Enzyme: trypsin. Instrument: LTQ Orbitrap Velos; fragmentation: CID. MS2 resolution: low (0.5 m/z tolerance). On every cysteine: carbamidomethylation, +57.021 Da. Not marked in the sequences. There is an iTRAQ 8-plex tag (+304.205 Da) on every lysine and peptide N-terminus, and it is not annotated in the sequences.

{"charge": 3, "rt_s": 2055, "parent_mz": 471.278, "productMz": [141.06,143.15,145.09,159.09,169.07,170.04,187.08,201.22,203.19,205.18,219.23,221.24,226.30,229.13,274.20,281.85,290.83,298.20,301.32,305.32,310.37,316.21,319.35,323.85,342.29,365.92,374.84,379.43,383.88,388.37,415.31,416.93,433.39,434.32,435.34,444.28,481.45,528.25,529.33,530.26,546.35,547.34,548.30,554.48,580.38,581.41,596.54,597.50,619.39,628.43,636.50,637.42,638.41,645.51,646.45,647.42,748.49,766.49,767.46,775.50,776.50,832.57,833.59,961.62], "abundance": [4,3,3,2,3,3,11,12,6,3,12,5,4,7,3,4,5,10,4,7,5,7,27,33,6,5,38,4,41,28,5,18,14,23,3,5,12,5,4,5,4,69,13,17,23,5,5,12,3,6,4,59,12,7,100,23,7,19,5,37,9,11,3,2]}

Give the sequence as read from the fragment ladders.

For precursor m/z 471.278 and charge 3+: neutral mass 1410.812 Da.

The y ions, taken from the C-terminus, build up from water plus a proton (19.018):
y2 580.38: +561.36 = maybe E + K(+304.21); order not shown
y3 637.42: +57.04 = G
y4 766.49: +129.07 = E
Beyond the last y ion, up to the whole peptide (MH+): 645.33 = a gap (residues unknown)

b series (read from the N-terminus; start 1.007, a proton):
b1 434.32: +433.31 = E with the terminal +304.21
b2 547.34: +113.02 = L/I
b3 646.45: +99.11 = V
b4 775.50: +129.05 = E
b5 832.57: +57.07 = G
Between the last b ion and the whole peptide (MH+ - H2O): 561.24 = maybe E + K(+304.21); order not shown

Together the steps give ELVEG{561.36}, with each open stretch written as its mass. Each L may be isoleucine.

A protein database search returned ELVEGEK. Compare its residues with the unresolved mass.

The gap of 561.36 is EK[iTRAQ8plex], calculated 561.343.
Total: 1410.818 Da calculated, 1410.812 Da from the precursor.

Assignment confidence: 99%
Peaks accounted for:
- y1(2+) +K, 226.30
- y2 +E, 580.38
- y3 +G, 637.42
- y3(2+), 319.35
- y4 +E, 766.49
- y4(2+), 383.88
- b1 +E, 434.32
- b2 +L, 547.34
- b3 +V, 646.45
- b3(2+), 323.85
- b4 +E, 775.50
- b4(2+), 388.37
- b5 +G, 832.57
- b5(2+), 416.93
- b6(2+) +E, 481.45
- y3-H2O, 619.39
- y4-H2O, 748.49
- y4-H2O(2+), 374.84
- b3-H2O, 628.43
- y5(2+) or y1-H2O, 433.39
- b1+i, 435.34
- b2+i, 548.30
- y2+i, 581.41
- y3+i, 638.41
- b3+i, 647.42
- y4+i, 767.46
- b4+i, 776.50
- b5+i, 833.59